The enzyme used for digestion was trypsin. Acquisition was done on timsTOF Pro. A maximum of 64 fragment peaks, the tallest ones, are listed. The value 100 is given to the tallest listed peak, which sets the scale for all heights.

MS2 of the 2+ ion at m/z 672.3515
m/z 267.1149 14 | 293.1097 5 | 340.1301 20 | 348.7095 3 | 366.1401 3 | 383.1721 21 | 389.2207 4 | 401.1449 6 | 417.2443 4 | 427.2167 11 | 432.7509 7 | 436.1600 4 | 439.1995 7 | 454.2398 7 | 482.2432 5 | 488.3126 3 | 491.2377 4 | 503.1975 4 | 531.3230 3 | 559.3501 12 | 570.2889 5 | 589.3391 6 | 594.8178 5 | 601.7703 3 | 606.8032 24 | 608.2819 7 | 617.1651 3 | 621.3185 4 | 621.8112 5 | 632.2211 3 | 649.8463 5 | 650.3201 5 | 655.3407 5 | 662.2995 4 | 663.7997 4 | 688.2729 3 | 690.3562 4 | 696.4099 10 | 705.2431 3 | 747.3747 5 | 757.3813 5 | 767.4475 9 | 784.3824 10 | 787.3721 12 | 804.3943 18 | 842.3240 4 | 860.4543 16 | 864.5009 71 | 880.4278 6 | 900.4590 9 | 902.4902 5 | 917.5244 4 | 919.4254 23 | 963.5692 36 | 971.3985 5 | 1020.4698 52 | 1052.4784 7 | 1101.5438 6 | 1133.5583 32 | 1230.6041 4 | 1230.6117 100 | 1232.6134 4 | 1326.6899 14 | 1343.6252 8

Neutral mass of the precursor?
1342.688 Da, i.e. (m/z − 1.00728) × 2.

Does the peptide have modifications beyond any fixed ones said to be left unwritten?
Yes. Present: carbamidomethylation on C7.

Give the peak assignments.
417.2443 is y3, 427.2167 is int(PLTD), 606.8032 is y10-H2O^2+, 690.3562 is y5, 787.3721 is y6-NH3, 804.3943 is y6, 919.4254 is y7, 1020.4698 is y8, 1133.5583 is y9, 1230.6117 is y10

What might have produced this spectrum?
IPLTDNC[Carbamidomethyl]LIER, probability 0.99

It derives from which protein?
Large ribosomal subunit protein uL30 (LOC113045542, A0A6P6JR62, Carassius auratus), residues 165 to 175; it is shared, with other genes numbering 2.

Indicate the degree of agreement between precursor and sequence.
Calc. m/z 672.3530, error -2.3 ppm.

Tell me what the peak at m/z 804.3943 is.
The ion y6 accounts for m/z 804.3943: the last 6 residues (NCLIER), charge 1+.

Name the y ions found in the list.
y3, y5, y6, y7, y8, y9 and y10.